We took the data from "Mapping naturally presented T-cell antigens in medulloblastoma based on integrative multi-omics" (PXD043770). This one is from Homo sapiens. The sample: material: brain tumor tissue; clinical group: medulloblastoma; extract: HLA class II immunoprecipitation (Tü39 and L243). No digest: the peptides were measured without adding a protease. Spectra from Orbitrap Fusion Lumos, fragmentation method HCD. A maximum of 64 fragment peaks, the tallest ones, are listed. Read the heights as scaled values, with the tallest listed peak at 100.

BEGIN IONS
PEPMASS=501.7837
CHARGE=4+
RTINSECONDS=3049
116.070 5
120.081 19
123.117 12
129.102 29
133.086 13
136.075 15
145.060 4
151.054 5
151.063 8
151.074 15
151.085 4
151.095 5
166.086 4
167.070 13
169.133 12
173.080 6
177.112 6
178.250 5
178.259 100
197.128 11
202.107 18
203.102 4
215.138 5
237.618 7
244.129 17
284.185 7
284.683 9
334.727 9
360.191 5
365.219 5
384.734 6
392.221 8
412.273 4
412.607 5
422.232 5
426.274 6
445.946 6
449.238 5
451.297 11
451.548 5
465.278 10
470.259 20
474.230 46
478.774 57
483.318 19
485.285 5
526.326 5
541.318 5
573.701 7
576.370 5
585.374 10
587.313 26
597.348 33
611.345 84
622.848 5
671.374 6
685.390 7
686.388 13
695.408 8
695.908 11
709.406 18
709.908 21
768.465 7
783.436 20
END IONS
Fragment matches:
- 120.081: immonium F
- 237.618: y(4)(2+)
- 365.219: internal-PAPV
- 392.221: y(7)(2+)
- 422.232: b(7)(2+)
- 470.259: b(8)-NH3(2+)
- 474.230: y(4)
- 478.774: b(8)(2+)
- 587.313: y(5)
- 611.345: b(11)(2+)
- 686.388: y(6)
- 709.406: b(13)(2+)
- 709.908: b(13)(2+) iso1
- 783.436: y(7)
Best match: RQSPRAFIPPAPVLPSRD
Match probability: 90%
Also possible: none
Molecular formula: C90H146N28O24 | Calculated monoisotopic mass: 2003.1065 Da | Precursor mass error: -0.4 ppm | Bond coverage: 6 of 17 | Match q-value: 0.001 | Organism: Homo sapiens | Neutral mass: 2003.106 Da | Stretches of unproven order: R1-F7, P9-A11, P15-D18